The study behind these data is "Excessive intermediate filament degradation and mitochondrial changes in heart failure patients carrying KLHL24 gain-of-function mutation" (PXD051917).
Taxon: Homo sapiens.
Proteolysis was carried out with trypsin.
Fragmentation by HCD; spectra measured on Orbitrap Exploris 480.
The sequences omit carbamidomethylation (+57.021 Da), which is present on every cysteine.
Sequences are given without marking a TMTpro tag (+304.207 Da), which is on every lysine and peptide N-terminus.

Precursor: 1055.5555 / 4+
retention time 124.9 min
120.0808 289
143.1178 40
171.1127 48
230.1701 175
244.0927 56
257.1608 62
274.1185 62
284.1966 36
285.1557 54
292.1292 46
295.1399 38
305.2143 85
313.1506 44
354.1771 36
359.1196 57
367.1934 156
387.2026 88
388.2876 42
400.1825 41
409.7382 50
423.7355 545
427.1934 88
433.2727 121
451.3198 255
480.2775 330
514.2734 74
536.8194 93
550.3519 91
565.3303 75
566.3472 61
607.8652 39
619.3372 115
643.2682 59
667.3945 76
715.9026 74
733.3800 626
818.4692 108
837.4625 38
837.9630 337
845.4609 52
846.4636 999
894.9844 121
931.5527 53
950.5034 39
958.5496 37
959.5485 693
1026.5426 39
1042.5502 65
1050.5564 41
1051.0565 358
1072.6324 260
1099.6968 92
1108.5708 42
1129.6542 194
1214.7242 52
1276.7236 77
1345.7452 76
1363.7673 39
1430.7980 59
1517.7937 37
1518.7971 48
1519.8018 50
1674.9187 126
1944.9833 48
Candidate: QGENLILGFSIGGGIDQDPSQNPFSEDKTDK
Reliability: 0.99
Alternative assignments: none close
Mods: only the fixed ones
Theoretical neutral mass: 4218.1902 Da
Error: +0.6 ppm
Intensity explained: 73%
Cleavages seen: 18 of 30
Precursor neutral mass: 4218.193 Da
Labelled peaks:
mz,ion
451.32,y1 +K
566.35,y2 +D
667.39,y3 +T
1099.70,y4 +K
550.35,y4²⁺
1214.72,y5 +D
607.87,y5²⁺
1430.80,y7 +SE
715.90,y7²⁺
1674.92,y9 +PF
837.96,y9²⁺
894.98,y10²⁺ +N
1051.06,y13²⁺ +PSQ
1108.57,y14²⁺ +D
433.27,b1 +Q
619.34,b3 +GE
733.38,b4 +N
846.46,b5 +L
959.55,b6 +I
1072.63,b7 +L
1129.65,b8 +G
1276.72,b9 +F
950.50,y11-NH3²⁺
1042.55,y13-NH3²⁺
1345.75,b10-H2O
818.47,a5
931.55,a6
143.12,LG-CO internal
171.11,LG internal
244.09,EN internal
274.12,GFS-H2O internal
284.20,ILG internal
285.16,IGGG internal
292.13,GFS internal
295.14,PSQ-H2O internal
313.15,PSQ internal
359.12,DQD internal
427.19,PSQN internal
120.08,imm. F
305.21,cleaved tag